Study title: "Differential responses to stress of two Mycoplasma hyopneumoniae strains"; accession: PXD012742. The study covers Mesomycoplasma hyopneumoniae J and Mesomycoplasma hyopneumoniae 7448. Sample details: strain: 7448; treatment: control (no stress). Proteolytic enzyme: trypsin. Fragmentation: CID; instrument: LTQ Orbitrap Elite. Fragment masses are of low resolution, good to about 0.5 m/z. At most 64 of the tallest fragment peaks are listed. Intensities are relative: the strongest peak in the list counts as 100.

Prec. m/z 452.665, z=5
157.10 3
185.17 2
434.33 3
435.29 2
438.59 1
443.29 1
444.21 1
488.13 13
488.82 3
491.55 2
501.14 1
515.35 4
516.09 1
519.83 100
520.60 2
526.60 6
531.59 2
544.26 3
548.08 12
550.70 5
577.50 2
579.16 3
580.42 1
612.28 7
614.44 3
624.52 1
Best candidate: ALLKVSADYRPGLKVAGMLTR
Estimated confidence: probable, 90%
Formula: C101H175N29O27S | Matched intensity: 13% | Cleavages seen: 4 of 20 | From protein: Small ribosomal subunit protein uS9 (rpsI, Q4A938) | Location: 88-108 | Measured neutral mass: 2258.289 Da | Order not fixed by the main ion series: A1-V5, S6-A7, Y9-A16, G17-R21
Fragment assignments: y13+++ 488.13; y14+++ 526.60; y5 577.50; y16+++ 579.16